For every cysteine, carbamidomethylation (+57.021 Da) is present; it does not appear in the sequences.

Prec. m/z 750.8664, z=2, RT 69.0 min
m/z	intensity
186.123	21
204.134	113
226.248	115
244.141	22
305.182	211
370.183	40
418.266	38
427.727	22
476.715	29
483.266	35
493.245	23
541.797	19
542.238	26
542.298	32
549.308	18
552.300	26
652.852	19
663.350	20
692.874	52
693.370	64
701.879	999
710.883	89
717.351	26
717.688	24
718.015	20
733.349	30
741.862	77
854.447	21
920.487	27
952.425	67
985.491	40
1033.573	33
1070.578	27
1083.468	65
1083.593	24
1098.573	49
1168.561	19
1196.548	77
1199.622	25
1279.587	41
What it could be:
1. SRGS(+79.97)LGSLNMITGK - 90%
2. S(+79.97)RGSLGSLNMITGK - 5%
Elemental formula: C58H106N19O23PS; Theoretical neutral mass: 1499.7167 Da; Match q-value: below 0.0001; Observed mass: 1499.718 Da; Order not fixed by the main ion series: S1-R2, G3-S4, G6-L8, G13-K14
Peak identities, taking the likeliest candidate:
186.123	21	y(2)-H2O
204.134	113	y(2)
226.248	115	?
244.141	22	b(2)
305.182	211	y(3)
370.183	40	b(4)-H3PO4
418.266	38	y(4)
427.727	22	b(9)-H3PO4^2+
476.715	29	b(9)^2+
483.266	35	b(5)-H3PO4
493.245	23	b(10)-H3PO4^2+
541.797	19	?
542.238	26	b(10)^2+
542.298	32	?
549.308	18	y(5)
552.300	26	?
652.852	19	?
663.350	20	y(6)
692.874	52	?
693.370	64	?
701.879	999	precursor-H3PO4^2+
710.883	89	?
717.351	26	?
717.688	24	?
718.015	20	?
733.349	30	?
741.862	77	precursor-H2O^2+
854.447	21	b(9)-H3PO4
920.487	27	y(9)
952.425	67	b(9)
985.491	40	b(10)-H3PO4
1033.573	33	y(10)
1070.578	27	?
1083.468	65	b(10)
1083.593	24	?
1098.573	49	b(11)-H3PO4
1168.561	19	a(11)
1196.548	77	b(11)
1199.622	25	b(12)-H3PO4
1279.587	41	b(12)-H2O

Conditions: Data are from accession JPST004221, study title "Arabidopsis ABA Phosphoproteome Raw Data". Organism: Arabidopsis thaliana. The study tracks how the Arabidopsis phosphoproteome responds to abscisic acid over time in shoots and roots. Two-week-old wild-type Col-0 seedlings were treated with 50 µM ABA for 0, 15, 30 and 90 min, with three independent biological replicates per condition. Recorded for this sample: strain: Col-0; genotype: wild type; material: root; treatment: abscisic acid (ABA); dose: 50 µM; time: 0 min; extract: phosphopeptide enrichment (HAMMOC). The enzyme used for digestion was trypsin. Spectra from Q Exactive, fragmentation method HCD.